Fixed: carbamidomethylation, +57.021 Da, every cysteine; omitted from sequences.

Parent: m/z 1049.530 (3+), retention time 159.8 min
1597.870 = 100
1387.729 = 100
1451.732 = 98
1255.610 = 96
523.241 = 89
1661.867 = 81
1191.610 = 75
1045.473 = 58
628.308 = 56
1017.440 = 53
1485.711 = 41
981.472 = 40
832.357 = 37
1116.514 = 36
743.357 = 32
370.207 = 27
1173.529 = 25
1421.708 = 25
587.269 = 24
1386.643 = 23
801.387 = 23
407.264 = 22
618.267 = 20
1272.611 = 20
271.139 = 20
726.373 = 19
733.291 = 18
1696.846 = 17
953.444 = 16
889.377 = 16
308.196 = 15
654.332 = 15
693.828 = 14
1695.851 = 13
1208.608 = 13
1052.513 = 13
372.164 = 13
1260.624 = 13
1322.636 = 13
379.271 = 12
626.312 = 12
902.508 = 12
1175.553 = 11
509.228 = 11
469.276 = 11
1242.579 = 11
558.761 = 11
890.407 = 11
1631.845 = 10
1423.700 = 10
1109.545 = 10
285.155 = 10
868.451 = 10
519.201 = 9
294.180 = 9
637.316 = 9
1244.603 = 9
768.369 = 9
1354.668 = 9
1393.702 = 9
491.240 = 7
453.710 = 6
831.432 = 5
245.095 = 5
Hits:
  YAHM[+15.9949]VDVGQVGVNVPIPVPLPM[+15.9949]FSFTGSR (confidence 0.99)
Elemental formula: C143H220N36O40S2
Theoretical neutral mass: 3145.5729 Da
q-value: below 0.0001
From protein: Methylmalonate-semialdehyde/malonate-semialdehyde dehydrogenase [acylating], mitochondrial (Aldh6a1, Q9EQ20)
Precursor neutral mass: 3145.568 Da
Order not fixed by the main ion series: Y1-H3, P15-I16, P19-L20, P21-M22, F23-R29
Marked peaks: 1597.870 y15-CH4SO; 1387.729 y13-CH4SO; 1451.732 y13; 1255.610 y11; 523.241 y9++; 1661.867 y15; 1191.610 y11-CH4SO; 1045.473 y9; 628.308 y11++; 1017.440 b9; 1485.711 b14; 981.472 y9-CH4SO; 832.357 b7; 1116.514 b10; 743.357 b14++; 370.207 int VGVN; 1173.529 b11; 1421.708 b14-CH4SO; 587.269 b11++; 1386.643 b13; 801.387 y7; 407.264 int VPIP; 618.267 b5; 1272.611 b12; 271.139 int GVN; 726.373 y13++; 733.291 b6; 1696.846 b16 isotope; 953.444 b9-CH4SO; 889.377 b8; 308.196 int PIP; 693.828 b13++; 1695.851 b16; 1208.608 b12-CH4SO; 1052.513 b10-CH4SO; 372.164 b3; 1322.636 b13-CH4SO; 509.228 b9++; 558.761 b10++; 1631.845 b16-CH4SO; 285.155 int VGQ; 519.201 b4; 294.180 int PVP; 1244.603 a12; 768.369 b7-CH4SO; 1354.668 y12; 491.240 y9-CH4SO++; 831.432 y15++; 245.095 int PM[+15.9949]

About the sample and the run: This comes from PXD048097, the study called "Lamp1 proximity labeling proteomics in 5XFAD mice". Sample from Mus musculus. Proteolysis was carried out with trypsin. How were the spectra acquired? On Q Exactive, using HCD.